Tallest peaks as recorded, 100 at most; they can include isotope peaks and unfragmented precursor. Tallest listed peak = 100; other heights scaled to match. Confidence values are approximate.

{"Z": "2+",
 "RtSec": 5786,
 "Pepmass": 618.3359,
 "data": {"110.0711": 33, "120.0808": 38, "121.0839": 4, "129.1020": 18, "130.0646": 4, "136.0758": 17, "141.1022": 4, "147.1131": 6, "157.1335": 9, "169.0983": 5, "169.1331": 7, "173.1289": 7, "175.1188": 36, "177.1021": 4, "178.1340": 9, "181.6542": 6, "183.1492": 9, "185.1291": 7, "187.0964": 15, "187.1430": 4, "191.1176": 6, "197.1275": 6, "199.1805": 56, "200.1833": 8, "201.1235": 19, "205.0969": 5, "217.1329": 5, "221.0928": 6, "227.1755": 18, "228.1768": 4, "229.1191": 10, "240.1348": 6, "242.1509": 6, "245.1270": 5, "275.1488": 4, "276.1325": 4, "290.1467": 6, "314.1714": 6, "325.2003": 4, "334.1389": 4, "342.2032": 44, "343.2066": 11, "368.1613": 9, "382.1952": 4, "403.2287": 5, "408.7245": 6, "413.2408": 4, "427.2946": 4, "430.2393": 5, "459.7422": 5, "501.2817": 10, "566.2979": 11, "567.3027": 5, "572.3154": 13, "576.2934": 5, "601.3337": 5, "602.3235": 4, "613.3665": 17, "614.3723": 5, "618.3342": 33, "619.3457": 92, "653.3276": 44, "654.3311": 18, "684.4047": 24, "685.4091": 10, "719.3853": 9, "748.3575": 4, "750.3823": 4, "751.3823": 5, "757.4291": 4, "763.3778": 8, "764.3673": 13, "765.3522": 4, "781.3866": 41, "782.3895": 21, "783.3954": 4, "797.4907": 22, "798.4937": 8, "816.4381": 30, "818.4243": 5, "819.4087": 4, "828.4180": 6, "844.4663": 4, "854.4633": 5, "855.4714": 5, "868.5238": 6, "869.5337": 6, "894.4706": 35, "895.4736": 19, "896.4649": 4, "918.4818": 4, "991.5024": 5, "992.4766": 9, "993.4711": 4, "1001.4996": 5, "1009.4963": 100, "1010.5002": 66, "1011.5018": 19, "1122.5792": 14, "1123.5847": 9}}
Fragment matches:
* 1009.4963 = y(8)
* 1010.5002 = y(8) isotope
* 199.1805 = a(2)
* 342.2032 = b(3)
* 653.3276 = y(5)
* 781.3866 = y(6)
* 175.1188 = y(1)
* 894.4706 = y(7)
* 618.3342 = precursor^2+
* 782.3895 = y(6) isotope
* 895.4736 = y(7) isotope
* 1011.5018 = y(8) 2nd isotope
* 201.1235 = int LD-28
* 227.1755 = b(2)
* 654.3311 = y(5) isotope
* 136.0758 = imm(Y)
* 1122.5792 = y(9)
* 343.2066 = b(3) isotope
* 566.2979 = y(4)
* 229.1191 = int LD
* 1123.5847 = y(9) isotope
* 992.4766 = y(8)-17
* 763.3778 = y(6)-18
* 200.1833 = a(2) isotope
* 242.1509 = int LQ
* 290.1467 = y(2)
* 403.2287 = y(3)
* 567.3027 = y(4) isotope
* 382.1952 = y(6)-18^2+
* 993.4711 = y(8)-17 isotope
* 228.1768 = b(2) isotope
* 783.3954 = y(6) 2nd isotope
Possible peptides:
1. LLDLQSYLDR (confidence 99%)
Modifications: none | Theoretical neutral mass: 1234.6558 Da | Precursor error: +1.2 ppm | Share of listed intensity explained: 53% | Bond coverage: 9 of 9 | From protein: Trehalose import ATP-binding protein SugC (Rv2038c, O53482) | Location: 122-131 | Taxon: Mycobacterium tuberculosis | Residues the ladder does not order: none
Probable co-eluting peptide: YGFAIAPELVR [z=2] - b(2) 221.0928, b(3) 368.1613, y(5) 613.3665, y(6) 684.4047, y(7) 797.4907, y(8) 868.5238

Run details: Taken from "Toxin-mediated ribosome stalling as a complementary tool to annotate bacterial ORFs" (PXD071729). This sample is of Mycobacterium tuberculosis H37Rv origin. Proteolysis was carried out with trypsin. The mass spectrometer used for acquisition was Orbitrap Eclipse.